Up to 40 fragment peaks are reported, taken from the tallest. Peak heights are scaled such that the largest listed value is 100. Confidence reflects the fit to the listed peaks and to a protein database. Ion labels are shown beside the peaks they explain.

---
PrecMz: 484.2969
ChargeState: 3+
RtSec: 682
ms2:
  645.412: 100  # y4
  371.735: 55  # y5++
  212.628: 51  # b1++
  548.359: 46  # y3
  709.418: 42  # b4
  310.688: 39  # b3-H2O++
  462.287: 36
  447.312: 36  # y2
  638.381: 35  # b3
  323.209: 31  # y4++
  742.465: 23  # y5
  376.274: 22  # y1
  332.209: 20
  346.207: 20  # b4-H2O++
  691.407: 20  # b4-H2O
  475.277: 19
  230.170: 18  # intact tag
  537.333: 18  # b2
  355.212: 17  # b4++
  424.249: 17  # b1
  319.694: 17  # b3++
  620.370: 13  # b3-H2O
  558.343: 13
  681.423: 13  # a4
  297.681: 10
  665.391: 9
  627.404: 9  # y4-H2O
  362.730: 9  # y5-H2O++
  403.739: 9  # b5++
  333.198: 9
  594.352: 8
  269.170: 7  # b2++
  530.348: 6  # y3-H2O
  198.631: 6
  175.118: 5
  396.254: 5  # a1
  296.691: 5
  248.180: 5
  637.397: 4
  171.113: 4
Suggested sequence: [TMT6plex]-H[Carbamidomethyl]LTAPPTAK[TMT6plex]
Confidence in the match: 0.90
Also possible: nothing close
PTMs: a TMT 6/10/11-plex tag on the N-terminus, carbamidomethylation on H1 and a TMT 6/10/11-plex tag on K9 | Molecular formula: C60[13C]8H113N15[15N]2O17 | Calculated mass: 1449.8709 Da | Precursor mass error: -1.4 ppm | Cleavages seen: 8 of 8 | Organism: Chaetomium thermophilum | Measured neutral mass: 1449.869 Da | Order not shown by the fragments: none

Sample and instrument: Organism(s): Thermochaetoides thermophila. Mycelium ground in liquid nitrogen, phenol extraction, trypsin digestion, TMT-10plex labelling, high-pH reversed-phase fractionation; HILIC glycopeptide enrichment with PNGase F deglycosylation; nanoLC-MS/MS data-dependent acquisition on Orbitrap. The sample: strain: CGMCC 3.17990; material: mycelium; medium: CCM medium; time: 3 days growth; temperature: 30, 50 and 55 °C mixed in one TMT set; fraction: 16. Enzymatic digestion was performed using trypsin. Fragmentation: HCD; instrument: Q Exactive Plus.